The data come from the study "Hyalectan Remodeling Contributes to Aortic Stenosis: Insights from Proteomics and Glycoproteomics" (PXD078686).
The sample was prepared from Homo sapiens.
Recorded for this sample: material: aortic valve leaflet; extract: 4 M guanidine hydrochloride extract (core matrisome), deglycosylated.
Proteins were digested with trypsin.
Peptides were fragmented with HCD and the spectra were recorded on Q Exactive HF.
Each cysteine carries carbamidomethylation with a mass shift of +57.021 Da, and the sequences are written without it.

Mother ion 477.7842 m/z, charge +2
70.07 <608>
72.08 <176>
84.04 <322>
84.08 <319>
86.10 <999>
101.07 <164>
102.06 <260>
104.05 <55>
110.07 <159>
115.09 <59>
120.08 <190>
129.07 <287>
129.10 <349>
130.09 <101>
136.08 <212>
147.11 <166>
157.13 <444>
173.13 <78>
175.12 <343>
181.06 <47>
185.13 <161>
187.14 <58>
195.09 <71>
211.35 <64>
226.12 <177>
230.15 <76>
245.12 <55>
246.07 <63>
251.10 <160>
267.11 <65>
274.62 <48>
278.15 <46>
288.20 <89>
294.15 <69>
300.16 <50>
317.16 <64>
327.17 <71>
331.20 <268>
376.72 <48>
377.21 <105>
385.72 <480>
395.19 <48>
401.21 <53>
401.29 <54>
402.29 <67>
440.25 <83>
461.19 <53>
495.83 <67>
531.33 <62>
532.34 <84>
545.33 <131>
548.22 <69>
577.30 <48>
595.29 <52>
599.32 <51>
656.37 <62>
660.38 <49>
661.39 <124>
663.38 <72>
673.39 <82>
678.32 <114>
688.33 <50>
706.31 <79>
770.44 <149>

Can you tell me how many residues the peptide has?
The peptide has 9 residues.

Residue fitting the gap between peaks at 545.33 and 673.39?
Observed difference: 128.06. Matching residue: glutamine (Q). Residue mass: 128.06.

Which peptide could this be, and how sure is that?
#1 LAPQTLPSK	almost certain

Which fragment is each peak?
imm. P = 70.07, imm. Q-NH3 = 84.04, imm. K-NH3 = 84.08, imm. L/I = 86.10, imm. Q = 101.07, y1-H2O = 129.10, y1-NH3 = 130.09, y1 = 147.11, a2 = 157.13, b2 = 185.13, int. PQ = 226.12, int. PQT = 327.17, y3 = 331.20, y7-H2O++ = 376.72, y7-NH3++ = 377.21, y7++ = 385.72, int. PQTL = 440.25, y5 = 545.33, y6-NH3 = 656.37, y6 = 673.39, y7 = 770.44

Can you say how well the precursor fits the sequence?
Taking 477.7846 as the calculated m/z, the error equals -0.8 ppm.